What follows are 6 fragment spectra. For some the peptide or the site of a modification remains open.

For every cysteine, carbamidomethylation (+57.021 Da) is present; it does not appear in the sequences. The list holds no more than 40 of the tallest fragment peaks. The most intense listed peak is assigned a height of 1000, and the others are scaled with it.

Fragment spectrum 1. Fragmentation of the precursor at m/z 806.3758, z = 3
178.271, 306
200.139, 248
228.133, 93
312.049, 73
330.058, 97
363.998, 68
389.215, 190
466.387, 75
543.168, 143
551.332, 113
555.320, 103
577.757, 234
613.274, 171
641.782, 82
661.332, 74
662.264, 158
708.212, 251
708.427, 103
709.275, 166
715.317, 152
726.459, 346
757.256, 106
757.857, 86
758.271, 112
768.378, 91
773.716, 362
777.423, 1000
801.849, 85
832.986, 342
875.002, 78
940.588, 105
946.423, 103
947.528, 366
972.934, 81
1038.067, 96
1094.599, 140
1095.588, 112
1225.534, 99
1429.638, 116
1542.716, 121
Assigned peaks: no assignments
Putative IDs: unassigned

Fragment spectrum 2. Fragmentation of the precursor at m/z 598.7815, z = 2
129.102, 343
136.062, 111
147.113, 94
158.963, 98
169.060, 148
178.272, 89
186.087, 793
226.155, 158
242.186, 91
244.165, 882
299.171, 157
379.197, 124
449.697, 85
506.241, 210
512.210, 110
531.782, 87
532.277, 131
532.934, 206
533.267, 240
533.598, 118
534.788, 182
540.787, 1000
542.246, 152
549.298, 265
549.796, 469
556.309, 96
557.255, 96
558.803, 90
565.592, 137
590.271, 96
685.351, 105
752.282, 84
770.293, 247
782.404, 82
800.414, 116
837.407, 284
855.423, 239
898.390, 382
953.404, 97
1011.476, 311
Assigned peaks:
129.10	y1-H2O
147.11	y1
169.06	b2-NH3
186.09	b2
226.16	y2-H2O
242.19	internal IK
244.17	y2
299.17	b3
449.70	y7²⁺
506.24	y8²⁺
512.21	y4
549.80	precursor-H3PO4²⁺
556.31	b5
590.27	precursor-NH3²⁺
685.35	b6
752.28	y6-H2O
770.29	y6
800.41	y7-H3PO4
855.42	b8-H3PO4
898.39	y7
953.40	b8
1011.48	y8
Putative IDs:
* GQIKEEST(ph)PK: weak, 60%
* GQIKEES(ph)TPK: weak, 40%
The doubt is over which residue is modified.

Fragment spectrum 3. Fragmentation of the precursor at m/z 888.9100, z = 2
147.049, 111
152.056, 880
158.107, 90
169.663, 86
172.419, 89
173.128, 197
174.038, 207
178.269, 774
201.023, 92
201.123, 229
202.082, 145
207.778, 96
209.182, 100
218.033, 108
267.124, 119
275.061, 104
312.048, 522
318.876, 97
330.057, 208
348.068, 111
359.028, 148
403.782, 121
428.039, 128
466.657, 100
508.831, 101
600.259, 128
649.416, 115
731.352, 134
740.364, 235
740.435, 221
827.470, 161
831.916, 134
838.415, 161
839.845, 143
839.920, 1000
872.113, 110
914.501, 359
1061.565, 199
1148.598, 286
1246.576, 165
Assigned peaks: no assignments
Putative IDs: no peptide assigned

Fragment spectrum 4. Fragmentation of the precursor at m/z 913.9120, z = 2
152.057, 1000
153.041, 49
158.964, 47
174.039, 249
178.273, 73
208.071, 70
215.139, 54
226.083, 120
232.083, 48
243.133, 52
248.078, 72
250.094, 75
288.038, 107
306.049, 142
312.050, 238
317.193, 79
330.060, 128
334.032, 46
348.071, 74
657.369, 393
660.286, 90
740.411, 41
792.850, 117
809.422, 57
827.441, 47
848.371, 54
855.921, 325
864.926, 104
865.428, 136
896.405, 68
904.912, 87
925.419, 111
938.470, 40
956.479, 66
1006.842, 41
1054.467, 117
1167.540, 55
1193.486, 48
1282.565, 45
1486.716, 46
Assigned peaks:
215.14	a2
243.13	b2
317.19	y3
657.37	y6
660.29	b7
740.41	y7-H3PO4
792.85	y15²⁺
827.44	y8-H3PO4
848.37	y16-H2O²⁺
864.93	precursor-H3PO4²⁺
865.43	precursor-H3PO4²⁺+i
904.91	precursor-H2O²⁺
925.42	y8
956.48	y9-H3PO4
1054.47	y9
1167.54	y10
1282.57	y11
1486.72	y15-H3PO4
Putative IDs:
* IEGGSTDIEST(ph)PKDAAR: strong, 95%
* IEGGSTDIES(ph)TPKDAAR: very weak, 5%
The doubt is over which residue is modified.
Precursor error: -0.0 ppm
Bond coverage: 7 of 16
Order not shown by the fragments: I1-E2, G3-T6, S10-T11, P12-D14, A15-R17

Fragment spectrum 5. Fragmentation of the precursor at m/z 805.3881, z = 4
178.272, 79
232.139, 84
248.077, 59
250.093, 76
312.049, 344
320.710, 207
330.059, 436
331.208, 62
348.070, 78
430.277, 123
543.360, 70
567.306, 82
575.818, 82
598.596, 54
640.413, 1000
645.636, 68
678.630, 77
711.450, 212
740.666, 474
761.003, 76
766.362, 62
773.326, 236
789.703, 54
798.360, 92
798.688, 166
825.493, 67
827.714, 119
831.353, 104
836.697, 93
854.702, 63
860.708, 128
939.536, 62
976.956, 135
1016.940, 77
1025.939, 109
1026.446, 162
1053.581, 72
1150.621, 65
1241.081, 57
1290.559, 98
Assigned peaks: no assignments
Putative IDs: unidentified

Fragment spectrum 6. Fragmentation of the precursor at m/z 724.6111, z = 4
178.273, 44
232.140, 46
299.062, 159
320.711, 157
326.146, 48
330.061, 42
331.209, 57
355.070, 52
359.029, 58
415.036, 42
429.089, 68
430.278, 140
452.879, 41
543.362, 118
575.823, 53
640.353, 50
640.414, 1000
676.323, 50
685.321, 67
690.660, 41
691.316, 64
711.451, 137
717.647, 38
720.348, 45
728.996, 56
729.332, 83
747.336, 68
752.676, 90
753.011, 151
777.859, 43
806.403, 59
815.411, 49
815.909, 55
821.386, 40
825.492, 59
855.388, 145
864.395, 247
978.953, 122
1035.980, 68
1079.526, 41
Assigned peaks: no assignments
Putative IDs: no reliable match

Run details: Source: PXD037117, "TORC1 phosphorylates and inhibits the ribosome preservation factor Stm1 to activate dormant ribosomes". The study covers Saccharomyces cerevisiae and Homo sapiens. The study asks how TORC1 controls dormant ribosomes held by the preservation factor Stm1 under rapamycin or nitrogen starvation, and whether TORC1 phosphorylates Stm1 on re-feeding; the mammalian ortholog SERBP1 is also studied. Data acquired on Orbitrap Fusion Lumos.